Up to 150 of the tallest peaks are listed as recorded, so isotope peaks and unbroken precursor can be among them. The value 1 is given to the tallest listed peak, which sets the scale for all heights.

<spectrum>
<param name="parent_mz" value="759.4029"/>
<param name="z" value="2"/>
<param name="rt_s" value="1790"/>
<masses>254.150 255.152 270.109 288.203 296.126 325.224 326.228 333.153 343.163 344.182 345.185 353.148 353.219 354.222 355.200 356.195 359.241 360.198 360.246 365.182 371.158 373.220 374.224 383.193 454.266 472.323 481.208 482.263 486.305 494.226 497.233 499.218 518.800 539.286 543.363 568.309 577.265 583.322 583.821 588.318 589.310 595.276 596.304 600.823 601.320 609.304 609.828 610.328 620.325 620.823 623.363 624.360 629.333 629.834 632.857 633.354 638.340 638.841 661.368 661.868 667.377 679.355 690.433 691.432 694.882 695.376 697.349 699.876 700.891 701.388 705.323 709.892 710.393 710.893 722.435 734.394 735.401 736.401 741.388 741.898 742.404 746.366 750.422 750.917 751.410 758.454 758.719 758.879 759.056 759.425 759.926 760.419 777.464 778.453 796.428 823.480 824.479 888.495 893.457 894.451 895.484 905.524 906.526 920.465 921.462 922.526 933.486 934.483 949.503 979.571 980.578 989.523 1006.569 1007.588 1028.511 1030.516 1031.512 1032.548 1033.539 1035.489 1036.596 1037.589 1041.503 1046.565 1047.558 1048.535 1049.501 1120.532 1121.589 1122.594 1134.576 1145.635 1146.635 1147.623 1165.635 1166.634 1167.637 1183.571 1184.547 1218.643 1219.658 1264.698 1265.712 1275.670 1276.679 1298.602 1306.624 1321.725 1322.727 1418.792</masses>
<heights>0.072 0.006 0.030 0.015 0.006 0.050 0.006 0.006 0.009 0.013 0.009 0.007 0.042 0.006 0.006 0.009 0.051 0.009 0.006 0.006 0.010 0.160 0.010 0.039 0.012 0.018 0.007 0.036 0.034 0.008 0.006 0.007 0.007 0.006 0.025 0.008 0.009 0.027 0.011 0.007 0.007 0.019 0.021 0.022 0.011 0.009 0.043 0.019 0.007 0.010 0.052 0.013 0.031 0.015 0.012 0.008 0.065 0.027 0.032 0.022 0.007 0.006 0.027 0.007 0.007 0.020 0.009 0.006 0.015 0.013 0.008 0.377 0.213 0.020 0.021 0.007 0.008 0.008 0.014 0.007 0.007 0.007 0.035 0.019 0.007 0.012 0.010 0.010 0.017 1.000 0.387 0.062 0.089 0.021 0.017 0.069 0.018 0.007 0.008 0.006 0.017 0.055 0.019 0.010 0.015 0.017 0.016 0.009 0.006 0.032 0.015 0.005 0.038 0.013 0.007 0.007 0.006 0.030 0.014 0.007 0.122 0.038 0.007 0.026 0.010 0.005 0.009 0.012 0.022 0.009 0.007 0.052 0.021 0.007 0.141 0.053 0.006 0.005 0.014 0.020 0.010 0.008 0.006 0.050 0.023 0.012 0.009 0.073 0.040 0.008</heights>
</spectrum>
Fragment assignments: {"288.20": "y2", "359.24": "y3", "472.32": "y4", "543.36": "y5", "690.43": "y6", "777.46": "y7", "905.52": "y8", "1006.57": "y9", "1121.59": "y10", "1218.64": "y11", "609.83": "y11 2+", "1275.67": "y12", "638.34": "y12 2+", "694.88": "y13 2+", "888.50": "y8-NH3", "600.82": "y11-H2O 2+", "629.33": "y12-H2O 2+", "494.23": "b5-H2O", "595.28": "b6-H2O", "270.11": "GPD internal", "371.16": "GPDT internal", "383.19": "IGPD internal", "360.25": "y3 isotope", "601.32": "y11-H2O 2+ isotope", "610.33": "y11 2+ isotope", "629.83": "y12-H2O 2+ isotope", "638.84": "y12 2+ isotope", "691.43": "y6 isotope", "906.53": "y8 isotope", "1122.59": "y10 isotope", "1276.68": "y12 isotope"}
Peptide call: EIGPDTQSFAIALR 99%
PTMs: none
Chemical formula: C67H108N18O22
Calculated mass: 1516.7886 Da
Mass error: +1.8 ppm
Bonds covered: 12 of 13
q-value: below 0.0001
Observed mass: 1516.791 Da
Stretches of unproven order: L13-R14
Likely also present: AFNFDGEFNIANR, 2+, precursor 757.86. Ions: b3 333.15, y3 360.20, y6 734.39, y8 920.47, y9 1035.49

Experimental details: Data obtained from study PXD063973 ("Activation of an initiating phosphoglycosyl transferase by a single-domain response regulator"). Sample origin: Myxococcus xanthus DK 1622. Recorded for this sample: strain: DK1622 background; material: cells. Digestion protease: trypsin. Which instrument and fragmentation? Orbitrap Exploris 480 and HCD.